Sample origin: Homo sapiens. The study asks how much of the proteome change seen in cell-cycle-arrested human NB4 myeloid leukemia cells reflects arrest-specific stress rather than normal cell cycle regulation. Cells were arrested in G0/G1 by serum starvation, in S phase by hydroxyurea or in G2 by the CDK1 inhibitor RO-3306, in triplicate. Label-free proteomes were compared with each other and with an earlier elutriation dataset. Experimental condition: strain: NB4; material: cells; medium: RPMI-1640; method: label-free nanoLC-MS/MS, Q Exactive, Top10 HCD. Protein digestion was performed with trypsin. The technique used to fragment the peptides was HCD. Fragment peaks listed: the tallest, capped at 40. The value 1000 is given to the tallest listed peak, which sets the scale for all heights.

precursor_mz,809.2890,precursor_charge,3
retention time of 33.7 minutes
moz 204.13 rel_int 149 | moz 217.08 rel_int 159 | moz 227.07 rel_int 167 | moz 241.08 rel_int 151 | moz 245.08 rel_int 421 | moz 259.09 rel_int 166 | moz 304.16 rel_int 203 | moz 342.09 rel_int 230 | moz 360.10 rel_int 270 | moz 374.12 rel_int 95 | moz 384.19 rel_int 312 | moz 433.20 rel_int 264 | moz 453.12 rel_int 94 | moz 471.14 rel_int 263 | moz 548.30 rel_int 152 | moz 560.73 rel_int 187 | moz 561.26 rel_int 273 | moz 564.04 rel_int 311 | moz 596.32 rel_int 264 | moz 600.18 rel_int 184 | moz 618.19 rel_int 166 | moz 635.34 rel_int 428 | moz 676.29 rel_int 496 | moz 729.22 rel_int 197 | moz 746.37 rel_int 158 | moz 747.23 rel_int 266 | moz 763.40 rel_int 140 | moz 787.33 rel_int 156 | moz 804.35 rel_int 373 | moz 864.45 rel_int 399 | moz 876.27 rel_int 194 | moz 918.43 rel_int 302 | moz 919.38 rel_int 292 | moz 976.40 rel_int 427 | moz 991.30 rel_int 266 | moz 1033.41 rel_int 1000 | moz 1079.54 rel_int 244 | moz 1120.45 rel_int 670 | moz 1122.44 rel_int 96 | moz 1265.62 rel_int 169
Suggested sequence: EDDEEEEDEDASGGDQDQEER
ID confidence: 99%
Molecular formula: C90H132N26O53 | Explained intensity: 70% | Source protein: Double-strand-break repair protein rad21 homolog (RAD21, O60216) | Position in protein: 534-554 | Species: Homo sapiens | Measured neutral mass: 2424.845 Da | Order taken from the database: E1-D2, E9-A11, E20-R21
Identified fragments:
217.08: a2
227.07: b2-H2O
241.08: int(EE-H2O)
245.08: b2
259.09: int(EE)
304.16: y2
342.09: b3-H2O
360.10: b3
374.12: int(DEE)
433.20: y3
471.14: b4-H2O
560.73: y10(2+)
561.26: y4
600.18: b5-H2O
618.19: b5
676.29: y5
729.22: b6-H2O
747.23: b6
787.33: y6-NH3
804.35: y6
876.27: b7
919.38: y7
976.40: y8
991.30: b8
1033.41: y9
1120.45: y10